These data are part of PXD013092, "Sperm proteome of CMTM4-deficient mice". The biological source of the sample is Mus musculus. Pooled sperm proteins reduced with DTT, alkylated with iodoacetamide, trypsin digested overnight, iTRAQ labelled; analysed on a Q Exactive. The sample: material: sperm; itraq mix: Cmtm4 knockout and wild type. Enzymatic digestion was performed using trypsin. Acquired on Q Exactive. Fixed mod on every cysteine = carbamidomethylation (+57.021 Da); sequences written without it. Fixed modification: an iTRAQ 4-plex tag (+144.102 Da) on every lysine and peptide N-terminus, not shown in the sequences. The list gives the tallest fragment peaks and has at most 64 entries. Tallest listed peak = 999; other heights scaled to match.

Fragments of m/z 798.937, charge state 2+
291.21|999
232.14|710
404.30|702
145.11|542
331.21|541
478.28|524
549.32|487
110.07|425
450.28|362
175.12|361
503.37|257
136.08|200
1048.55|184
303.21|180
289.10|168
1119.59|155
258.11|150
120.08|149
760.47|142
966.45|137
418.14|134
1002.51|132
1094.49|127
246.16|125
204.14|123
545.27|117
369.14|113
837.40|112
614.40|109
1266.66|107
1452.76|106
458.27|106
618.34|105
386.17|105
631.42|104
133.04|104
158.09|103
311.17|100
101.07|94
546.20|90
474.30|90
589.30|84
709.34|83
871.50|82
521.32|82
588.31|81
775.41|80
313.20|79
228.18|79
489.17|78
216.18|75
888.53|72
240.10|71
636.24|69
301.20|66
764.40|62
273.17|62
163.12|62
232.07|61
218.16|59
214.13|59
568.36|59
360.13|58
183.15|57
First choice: SVFACQEQVLK
How sure: confident, 99%
Alternative assignments: nothing close
Modified residues: only the fixed ones | Elemental formula: C65[13C]6H117N17[15N]2O20S | Monoisotopic mass: 1595.8585 Da | Bonds covered: 10 of 10 | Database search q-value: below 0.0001
Ions assigned:
* 101.07 = Q immonium
* 120.08 = F immonium
* 133.04 = C(cam) immonium
* 145.11 = intact tag
* 204.14 = a1+
* 232.07 = internal AC
* 232.14 = b1+
* 240.10 = internal QE-H2O
* 258.11 = internal QE
* 289.10 = internal CQ
* 291.21 = y1+
* 303.21 = a2+
* 313.20 = b2-H2O+
* 331.21 = b2+
* 360.13 = internal ACQ
* 386.17 = internal QEQ
* 404.30 = y2+
* 418.14 = internal CQE
* 450.28 = a3+
* 478.28 = b3+
* 489.17 = internal ACQE
* 503.37 = y3+
* 521.32 = a4+
* 546.20 = internal CQEQ
* 549.32 = b4+
* 614.40 = y4-NH3+
* 631.42 = y4+
* 709.34 = b5+
* 760.47 = y5+
* 837.40 = b6+
* 871.50 = y6-NH3+
* 888.53 = y6+
* 966.45 = b7+
* 1048.55 = y7+
* 1094.49 = b8+
* 1119.59 = y8+
* 1266.66 = y9+